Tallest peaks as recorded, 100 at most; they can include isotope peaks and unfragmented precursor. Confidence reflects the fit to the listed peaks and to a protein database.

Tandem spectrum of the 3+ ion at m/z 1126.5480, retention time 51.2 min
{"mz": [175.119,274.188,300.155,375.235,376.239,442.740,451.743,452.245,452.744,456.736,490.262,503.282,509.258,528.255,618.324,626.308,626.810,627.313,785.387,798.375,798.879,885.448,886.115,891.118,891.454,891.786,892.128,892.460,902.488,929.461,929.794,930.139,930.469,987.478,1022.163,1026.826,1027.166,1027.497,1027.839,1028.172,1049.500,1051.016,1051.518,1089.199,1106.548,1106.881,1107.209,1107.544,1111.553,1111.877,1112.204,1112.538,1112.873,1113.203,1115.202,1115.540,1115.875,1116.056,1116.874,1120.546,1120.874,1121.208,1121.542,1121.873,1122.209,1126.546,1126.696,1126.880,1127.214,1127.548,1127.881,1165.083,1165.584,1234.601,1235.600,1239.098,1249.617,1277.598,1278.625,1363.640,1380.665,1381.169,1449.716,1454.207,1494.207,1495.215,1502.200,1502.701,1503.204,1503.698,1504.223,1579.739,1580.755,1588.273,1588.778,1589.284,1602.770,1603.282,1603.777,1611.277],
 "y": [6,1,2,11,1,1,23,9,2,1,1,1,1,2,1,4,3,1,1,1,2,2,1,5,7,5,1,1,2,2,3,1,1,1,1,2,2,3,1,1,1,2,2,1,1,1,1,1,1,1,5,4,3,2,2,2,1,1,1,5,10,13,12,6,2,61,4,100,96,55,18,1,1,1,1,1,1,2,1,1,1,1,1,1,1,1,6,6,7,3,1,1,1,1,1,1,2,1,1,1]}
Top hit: LGEYEDVSRVEKYTISQEAYDQRQDTVR (confidence 99%)
Elemental formula: C144H225N41O53 | Calculated mass: 3376.6171 Da | Precursor error: +1.5 ppm | Share of listed intensity explained: 81% | Bond coverage: 13 of 27 | From protein: Tubulin-folding cofactor B (TBCB, Q99426) | Residues whose order the peaks leave open: L1-E3, Y4-R9, V10-E11, K12-I15, S16-Q17, A19-Y20, Q22-R23
Assignments: 175.119 -> y1, 274.188 -> y2, 375.235 -> y3, 490.262 -> y4, 618.324 -> y5, 902.488 -> y7, 451.743 -> y7^2, 509.258 -> y8^2, 626.308 -> y10^2, 1380.665 -> y11, 798.375 -> y13^2, 1051.016 -> y17^2, 1165.083 -> y19^2, 1026.826 -> y25^3, 300.155 -> b3, 1049.500 -> b9, 1277.598 -> b11, 1502.200 -> b25^2, 885.448 -> y7-17, 442.740 -> y7-18^2, 1234.601 -> y10-17, 1363.640 -> y11-17, 1449.716 -> y24-17^2, 1120.546 -> p-18^3, 1126.546 -> p^3, 528.255 -> internal DQRQ, 376.239 -> y3 iso1, 452.245 -> y7^2 iso1, 452.744 -> y7^2 iso2, 626.810 -> y10^2 iso1, 627.313 -> y10^2 iso2, 798.879 -> y13^2 iso1, 1027.166 -> y25^3 iso1, 1027.497 -> y25^3 iso2, 1027.839 -> y25^3 iso3, 1051.518 -> y17^2 iso1, 1120.874 -> p-18^3 iso1, 1121.208 -> p-18^3 iso2, 1121.542 -> p-18^3 iso3, 1126.880 -> p^3 iso1, 1127.214 -> p^3 iso2, 1127.548 -> p^3 iso3, 1165.584 -> y19^2 iso1, 1235.600 -> y10-17 iso1, 1502.701 -> b25^2 iso1, 1503.204 -> b25^2 iso2, 1503.698 -> b25^2 iso3

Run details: Species sampled: Homo sapiens. Experimental condition: clinical group: histologically normal; time: fetal; material: ovary; extract: basic reversed-phase peptide fractionation; method: basic reversed-phase fractionation, LTQ Orbitrap Elite; fraction: 03. The enzyme used for digestion was trypsin. Fragmented using HCD.